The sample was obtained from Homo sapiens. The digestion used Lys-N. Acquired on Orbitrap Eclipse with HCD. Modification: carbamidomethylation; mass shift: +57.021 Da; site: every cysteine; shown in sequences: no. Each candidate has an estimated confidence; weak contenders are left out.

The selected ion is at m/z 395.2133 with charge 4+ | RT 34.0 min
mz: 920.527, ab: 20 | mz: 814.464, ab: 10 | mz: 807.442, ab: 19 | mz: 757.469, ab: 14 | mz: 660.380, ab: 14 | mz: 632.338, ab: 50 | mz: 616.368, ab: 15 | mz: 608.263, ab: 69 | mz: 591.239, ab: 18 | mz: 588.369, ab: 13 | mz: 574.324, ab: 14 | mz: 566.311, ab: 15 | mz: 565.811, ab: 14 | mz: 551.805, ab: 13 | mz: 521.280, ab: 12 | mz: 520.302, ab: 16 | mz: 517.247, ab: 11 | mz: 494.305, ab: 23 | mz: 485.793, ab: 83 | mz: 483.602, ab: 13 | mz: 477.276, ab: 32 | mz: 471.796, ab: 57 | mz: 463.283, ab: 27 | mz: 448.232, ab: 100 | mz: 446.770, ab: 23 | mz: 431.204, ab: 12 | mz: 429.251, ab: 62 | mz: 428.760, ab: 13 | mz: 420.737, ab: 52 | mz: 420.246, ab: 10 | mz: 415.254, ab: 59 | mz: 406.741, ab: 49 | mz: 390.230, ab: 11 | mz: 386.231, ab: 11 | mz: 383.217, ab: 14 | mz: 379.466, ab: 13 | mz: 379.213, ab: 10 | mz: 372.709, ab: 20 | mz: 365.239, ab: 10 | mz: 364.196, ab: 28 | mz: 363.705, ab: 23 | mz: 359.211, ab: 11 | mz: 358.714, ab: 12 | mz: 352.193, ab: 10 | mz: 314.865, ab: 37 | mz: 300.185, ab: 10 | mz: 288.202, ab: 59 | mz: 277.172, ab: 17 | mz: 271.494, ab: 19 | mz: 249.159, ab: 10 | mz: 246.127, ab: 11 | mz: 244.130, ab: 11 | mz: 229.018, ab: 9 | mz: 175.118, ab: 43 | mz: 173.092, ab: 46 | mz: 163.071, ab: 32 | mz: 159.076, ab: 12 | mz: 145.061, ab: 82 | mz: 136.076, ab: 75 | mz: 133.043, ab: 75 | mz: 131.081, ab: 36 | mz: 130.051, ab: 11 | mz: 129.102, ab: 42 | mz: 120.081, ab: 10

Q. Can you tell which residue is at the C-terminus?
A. Residue: arginine (R).

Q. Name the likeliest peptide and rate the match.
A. KRTDRSILCCLR
Match confidence: 0.99
Could also be: none close

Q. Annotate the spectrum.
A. y1 175.118, y2 288.202, y3 448.232, y4 608.263, b6^2 372.709, b7^2 429.251, b8^2 485.793, b9^2 565.811, y3-NH3 431.204, y4-NH3 591.239, b6-H2O^2 363.705, b6-NH3^2 364.196, b7-H2O^2 420.246, b7-NH3^2 420.737, b8-NH3^2 477.276, C(cam) immonium 133.043, b9^2 13C 566.311